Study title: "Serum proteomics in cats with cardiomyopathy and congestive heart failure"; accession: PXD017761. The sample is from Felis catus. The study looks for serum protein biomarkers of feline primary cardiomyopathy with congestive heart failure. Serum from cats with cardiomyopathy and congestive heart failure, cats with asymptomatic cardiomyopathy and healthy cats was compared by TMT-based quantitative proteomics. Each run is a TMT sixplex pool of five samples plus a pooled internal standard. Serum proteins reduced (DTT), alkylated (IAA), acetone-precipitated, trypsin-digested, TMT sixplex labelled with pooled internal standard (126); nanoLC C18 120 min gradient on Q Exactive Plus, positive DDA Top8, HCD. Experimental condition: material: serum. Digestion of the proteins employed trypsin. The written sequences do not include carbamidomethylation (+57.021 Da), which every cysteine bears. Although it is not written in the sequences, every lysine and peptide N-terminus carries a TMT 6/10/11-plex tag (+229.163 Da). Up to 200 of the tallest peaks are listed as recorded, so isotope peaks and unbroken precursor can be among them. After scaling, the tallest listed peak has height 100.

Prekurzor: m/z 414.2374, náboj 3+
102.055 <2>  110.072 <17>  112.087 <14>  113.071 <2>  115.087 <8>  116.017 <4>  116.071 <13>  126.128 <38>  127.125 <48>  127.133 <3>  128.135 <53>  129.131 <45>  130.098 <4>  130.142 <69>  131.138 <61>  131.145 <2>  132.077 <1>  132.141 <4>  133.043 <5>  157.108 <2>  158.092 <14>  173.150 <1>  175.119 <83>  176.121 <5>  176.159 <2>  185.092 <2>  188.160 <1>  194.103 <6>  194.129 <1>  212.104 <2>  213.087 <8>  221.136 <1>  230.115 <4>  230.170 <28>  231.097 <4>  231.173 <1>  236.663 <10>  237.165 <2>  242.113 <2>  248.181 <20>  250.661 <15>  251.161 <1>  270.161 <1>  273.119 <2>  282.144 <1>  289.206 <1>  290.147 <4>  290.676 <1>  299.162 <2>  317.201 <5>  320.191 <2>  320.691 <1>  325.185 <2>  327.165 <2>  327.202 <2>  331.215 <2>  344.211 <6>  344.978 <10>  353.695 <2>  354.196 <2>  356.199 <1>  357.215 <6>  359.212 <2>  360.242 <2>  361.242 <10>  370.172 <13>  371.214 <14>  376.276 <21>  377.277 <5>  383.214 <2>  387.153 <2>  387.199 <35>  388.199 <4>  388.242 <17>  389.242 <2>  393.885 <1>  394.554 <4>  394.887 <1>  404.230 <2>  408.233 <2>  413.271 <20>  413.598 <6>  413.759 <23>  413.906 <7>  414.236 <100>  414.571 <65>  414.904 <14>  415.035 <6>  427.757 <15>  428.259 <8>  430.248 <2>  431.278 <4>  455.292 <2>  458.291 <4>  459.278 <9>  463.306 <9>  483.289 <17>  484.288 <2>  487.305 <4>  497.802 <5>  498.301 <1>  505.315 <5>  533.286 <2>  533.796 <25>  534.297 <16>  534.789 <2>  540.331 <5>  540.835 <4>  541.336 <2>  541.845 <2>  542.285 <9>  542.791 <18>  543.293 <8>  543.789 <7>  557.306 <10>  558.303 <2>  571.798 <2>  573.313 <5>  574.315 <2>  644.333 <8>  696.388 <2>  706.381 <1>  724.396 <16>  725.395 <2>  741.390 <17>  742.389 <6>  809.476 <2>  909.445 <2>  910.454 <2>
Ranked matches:
1. NRPSGIPDR - 99%
PTMs: only the fixed ones; Formula: C49[13C]4H90N17[15N]O16; Theoretical neutral mass: 1239.6887 Da; Bond coverage: 8 of 8; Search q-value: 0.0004; Specificity: one end was not made by the enzyme
Explained peaks:
m/z 414.236: parent+++
m/z 175.119: y1
m/z 130.142: tag reporter
m/z 414.571: parent+++ 13C
m/z 131.138: tag reporter
m/z 128.135: tag reporter
m/z 127.125: tag reporter
m/z 129.131: tag reporter
m/z 126.128: tag reporter
m/z 387.199: y3
m/z 230.170: tag ion
m/z 533.796: b8++
m/z 483.289: b2-NH3
m/z 741.390: y7
m/z 534.297: b8++ 13C
m/z 724.396: b5-NH3
m/z 250.661: b2++
m/z 427.757: b6++
m/z 112.087: imm(R-NH3)
m/z 371.214: b5++
m/z 414.904: parent+++ 13C2
m/z 158.092: y1-NH3
m/z 370.172: y3-NH3
m/z 557.306: y5
m/z 213.087: int PD
m/z 428.259: b6++ 13C
m/z 644.333: y6
m/z 742.389: y7 13C
m/z 344.211: b1
m/z 194.103: y3++
m/z 176.121: y1 13C
m/z 388.199: y3 13C
m/z 132.141: tag reporter 13C
m/z 290.147: y2
m/z 127.133: tag reporter
m/z 242.113: int PSG
m/z 408.233: parent-H2O+++
m/z 185.092: int PS
m/z 157.108: y1-H2O
m/z 273.119: y2-NH3
m/z 725.395: b5-NH3 13C
m/z 131.145: tag reporter
m/z 484.288: b2-NH3 13C
m/z 231.173: tag ion 13C
m/z 251.161: b2++ 13C
m/z 290.676: b3-NH3++